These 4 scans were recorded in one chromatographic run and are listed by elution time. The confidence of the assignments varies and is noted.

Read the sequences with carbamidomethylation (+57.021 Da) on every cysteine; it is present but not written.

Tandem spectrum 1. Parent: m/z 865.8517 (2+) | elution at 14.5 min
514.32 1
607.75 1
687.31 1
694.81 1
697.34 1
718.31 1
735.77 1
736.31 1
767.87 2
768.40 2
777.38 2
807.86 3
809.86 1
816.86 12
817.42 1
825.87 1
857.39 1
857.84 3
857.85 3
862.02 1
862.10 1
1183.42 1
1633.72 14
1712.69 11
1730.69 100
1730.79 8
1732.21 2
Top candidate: RGLNS(+79.97)QSS(+79.97)DDHLNK
Confidence: 35%
Competing matches: RGLNS(+79.97)QS(+79.97)SDDHLNK [25%]; other [40%]
Observed mass: 1729.689 Da
Marked peaks (top candidate):
514.32 1 unassigned
607.75 1 unassigned
687.31 1 unassigned
694.81 1 unassigned
697.34 1 unassigned
718.31 1 b_6-H2O
735.77 1 b_12(2+)
736.31 1 b_6
767.87 2 unassigned
768.40 2 unassigned
777.38 2 unassigned
807.86 3 unassigned
809.86 1 unassigned
816.86 12 precursor-H3PO4(2+)
817.42 1 unassigned
825.87 1 unassigned
857.39 1 unassigned
857.84 3 unassigned
857.85 3 unassigned
862.02 1 unassigned
862.10 1 unassigned
1183.42 1 unassigned
1633.72 14 unassigned
1712.69 11 unassigned
1730.69 100 precursor
1730.79 8 unassigned
1732.21 2 unassigned

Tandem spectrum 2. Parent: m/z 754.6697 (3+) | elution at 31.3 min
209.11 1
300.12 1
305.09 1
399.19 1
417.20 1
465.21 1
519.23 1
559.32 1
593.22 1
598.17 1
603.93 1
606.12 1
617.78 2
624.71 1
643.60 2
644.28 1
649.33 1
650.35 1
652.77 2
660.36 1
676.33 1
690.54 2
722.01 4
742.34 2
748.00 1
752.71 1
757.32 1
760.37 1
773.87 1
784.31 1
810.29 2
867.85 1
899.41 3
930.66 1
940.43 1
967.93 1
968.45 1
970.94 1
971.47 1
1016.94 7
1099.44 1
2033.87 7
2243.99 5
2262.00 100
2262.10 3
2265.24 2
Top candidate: TKGDDTDT(+79.97)RDDISILATGCK
Confidence: 40%
Competing matches: TKGDDTDTRDDIS(+79.97)ILATGCK [40%]; TKGDDT(+79.97)DTRDDISILATGCK [10%]
Protein's organism: Homo sapiens; Observed mass: 2260.987 Da
Marked peaks (top candidate):
209.11 1 unassigned
300.12 1 unassigned
305.09 1 unassigned
399.19 1 unassigned
417.20 1 unassigned
465.21 1 y_4
519.23 1 y_5-NH3
559.32 1 unassigned
593.22 1 b_10(2+)
598.17 1 unassigned
603.93 1 unassigned
606.12 1 unassigned
617.78 2 unassigned
624.71 1 unassigned
643.60 2 unassigned
644.28 1 unassigned
649.33 1 y_6
650.35 1 unassigned
652.77 2 unassigned
660.36 1 unassigned
676.33 1 unassigned
690.54 2 unassigned
722.01 4 precursor-H3PO4(3+)
742.34 2 unassigned
748.00 1 unassigned
752.71 1 unassigned
757.32 1 unassigned
760.37 1 unassigned
773.87 1 y_14-H3PO4(2+)
784.31 1 unassigned
810.29 2 unassigned
867.85 1 unassigned
899.41 3 b_16(2+)
930.66 1 unassigned
940.43 1 unassigned
967.93 1 y_18-H3PO4(2+)
968.45 1 unassigned
970.94 1 unassigned
971.47 1 unassigned
1016.94 7 y_18(2+)
1099.44 1 unassigned
2033.87 7 unassigned
2243.99 5 unassigned
2262.00 100 precursor
2262.10 3 unassigned
2265.24 2 unassigned

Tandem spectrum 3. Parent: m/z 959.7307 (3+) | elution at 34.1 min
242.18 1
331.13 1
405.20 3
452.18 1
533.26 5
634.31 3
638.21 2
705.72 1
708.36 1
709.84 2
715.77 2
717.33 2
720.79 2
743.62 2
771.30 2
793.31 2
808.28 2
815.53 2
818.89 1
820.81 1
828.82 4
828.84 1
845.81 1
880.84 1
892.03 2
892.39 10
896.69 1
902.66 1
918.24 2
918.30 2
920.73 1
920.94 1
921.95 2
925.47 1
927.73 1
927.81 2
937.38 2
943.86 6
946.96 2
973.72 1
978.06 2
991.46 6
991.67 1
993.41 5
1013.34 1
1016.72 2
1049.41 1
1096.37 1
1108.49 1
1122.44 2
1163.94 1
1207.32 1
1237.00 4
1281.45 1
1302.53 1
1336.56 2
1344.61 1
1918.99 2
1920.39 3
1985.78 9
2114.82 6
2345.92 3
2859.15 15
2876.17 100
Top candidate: TATDS(+79.97)DERIDDEIDTEVEETQEEK
Confidence: 60%
Competing matches: T(+79.97)ATDSDERIDDEIDTEVEETQEEK [15%]; TAT(+79.97)DSDERIDDEIDTEVEETQEEK [10%]
Protein's organism: Homo sapiens; Observed mass: 2876.170 Da
Marked peaks (top candidate):
242.18 1 unassigned
331.13 1 unassigned
405.20 3 y_3
452.18 1 unassigned
533.26 5 y_4
634.31 3 y_5
638.21 2 unassigned
705.72 1 unassigned
708.36 1 unassigned
709.84 2 unassigned
715.77 2 unassigned
717.33 2 unassigned
720.79 2 unassigned
743.62 2 unassigned
771.30 2 b_13(2+)
793.31 2 unassigned
808.28 2 unassigned
815.53 2 unassigned
818.89 1 unassigned
820.81 1 unassigned
828.82 4 b_14(2+)
828.84 1 unassigned
845.81 1 unassigned
880.84 1 unassigned
892.03 2 unassigned
892.39 10 y_7
896.69 1 unassigned
902.66 1 unassigned
918.24 2 unassigned
918.30 2 unassigned
920.73 1 unassigned
920.94 1 unassigned
921.95 2 unassigned
925.47 1 unassigned
927.73 1 unassigned
927.81 2 unassigned
937.38 2 unassigned
943.86 6 b_16(2+)
946.96 2 unassigned
973.72 1 unassigned
978.06 2 unassigned
991.46 6 y_8
991.67 1 unassigned
993.41 5 b_17(2+)
1013.34 1 unassigned
1016.72 2 unassigned
1049.41 1 b_18-NH3(2+)
1096.37 1 unassigned
1108.49 1 unassigned
1122.44 2 b_19(2+)
1163.94 1 b_20-H2O(2+)
1207.32 1 unassigned
1237.00 4 b_21(2+)
1281.45 1 b_11-H2O
1302.53 1 y_21(2+)
1336.56 2 y_11
1344.61 1 unassigned
1918.99 2 unassigned
1920.39 3 unassigned
1985.78 9 b_17
2114.82 6 b_18
2345.92 3 unassigned
2859.15 15 unassigned
2876.17 100 unassigned

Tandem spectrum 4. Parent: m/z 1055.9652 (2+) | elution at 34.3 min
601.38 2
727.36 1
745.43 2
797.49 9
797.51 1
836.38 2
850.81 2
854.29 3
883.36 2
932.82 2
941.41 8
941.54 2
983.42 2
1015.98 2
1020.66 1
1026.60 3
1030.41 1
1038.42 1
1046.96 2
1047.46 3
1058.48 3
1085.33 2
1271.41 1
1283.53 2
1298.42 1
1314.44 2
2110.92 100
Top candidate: TGAPQY(+79.97)GSY(+79.97)GTAPVNLNIK
Confidence: 45%
Competing matches: TGAPQY(+79.97)GS(+79.97)YGTAPVNLNIK [10%]; TGAPQYGS(+79.97)Y(+79.97)GTAPVNLNIK [5%]; other [40%]
Observed mass: 2109.916 Da
Marked peaks (top candidate):
601.38 2 unassigned
727.36 1 unassigned
745.43 2 unassigned
797.49 9 y_7
797.51 1 unassigned
836.38 2 unassigned
850.81 2 unassigned
854.29 3 unassigned
883.36 2 unassigned
932.82 2 unassigned
941.41 8 y_16(2+)
941.54 2 unassigned
983.42 2 unassigned
1015.98 2 unassigned
1020.66 1 unassigned
1026.60 3 y_10
1030.41 1 unassigned
1038.42 1 unassigned
1046.96 2 precursor-H2O(2+)
1047.46 3 precursor-NH3(2+)
1058.48 3 unassigned
1085.33 2 b_9
1271.41 1 unassigned
1283.53 2 unassigned
1298.42 1 unassigned
1314.44 2 b_12
2110.92 100 precursor

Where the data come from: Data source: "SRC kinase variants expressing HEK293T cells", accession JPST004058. The biological source of the sample is Homo sapiens. Enzyme used for proteolysis: trypsin.